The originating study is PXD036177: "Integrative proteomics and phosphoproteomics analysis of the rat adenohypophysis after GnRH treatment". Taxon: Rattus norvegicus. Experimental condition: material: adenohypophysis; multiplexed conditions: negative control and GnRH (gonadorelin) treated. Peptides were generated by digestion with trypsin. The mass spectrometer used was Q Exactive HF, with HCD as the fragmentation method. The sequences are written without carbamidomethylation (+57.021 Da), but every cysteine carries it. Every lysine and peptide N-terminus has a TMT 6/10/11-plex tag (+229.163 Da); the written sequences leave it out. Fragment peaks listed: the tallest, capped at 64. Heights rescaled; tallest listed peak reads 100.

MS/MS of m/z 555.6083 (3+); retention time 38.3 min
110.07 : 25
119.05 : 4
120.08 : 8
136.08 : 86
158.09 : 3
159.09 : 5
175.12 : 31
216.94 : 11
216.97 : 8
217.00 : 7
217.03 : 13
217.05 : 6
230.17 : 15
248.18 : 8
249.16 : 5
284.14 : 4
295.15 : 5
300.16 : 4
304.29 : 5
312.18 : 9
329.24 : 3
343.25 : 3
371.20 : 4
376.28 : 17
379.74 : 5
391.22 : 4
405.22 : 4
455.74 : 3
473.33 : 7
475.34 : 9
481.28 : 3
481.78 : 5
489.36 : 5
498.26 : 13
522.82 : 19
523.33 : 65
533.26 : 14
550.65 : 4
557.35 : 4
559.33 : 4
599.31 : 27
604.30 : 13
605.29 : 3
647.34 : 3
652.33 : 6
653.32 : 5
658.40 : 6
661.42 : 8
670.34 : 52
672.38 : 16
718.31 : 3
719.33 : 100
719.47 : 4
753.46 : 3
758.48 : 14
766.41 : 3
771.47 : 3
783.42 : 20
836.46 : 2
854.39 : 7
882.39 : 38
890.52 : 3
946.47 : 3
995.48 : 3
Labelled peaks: 110.07 (Imm-H) | 136.08 (Imm-Y) | 158.09 (y1-17) | 159.09 (Imm-W) | 175.12 (y1) | 230.17 (tag ion) | 295.15 (y2-17) | 300.16 (y4(2+)) | 312.18 (y2) | 498.26 (y3) | 533.26 (b3) | 599.31 (y4) | 604.30 (b4) | 652.33 (y5-18) | 653.32 (y5-17) | 670.34 (y5) | 719.33 (b5) | 766.41 (y6-17) | 783.42 (y6) | 854.39 (a6) | 882.39 (b6) | 995.48 (b7)
Call: MGDADYLATWHR
Certainty: 0.99
Mods: only the fixed ones | Molecular formula: C71[13C]4H110N19[15N]O21S | Theoretical neutral mass: 1663.7980 Da | Protein: Protein deacetylase HDAC6 (Hdac6, A0A8I6GM68) | Residues: 740-751 | Organism: Rattus norvegicus | Neutral mass: 1663.803 Da | Stretches of unproven order: M1-D3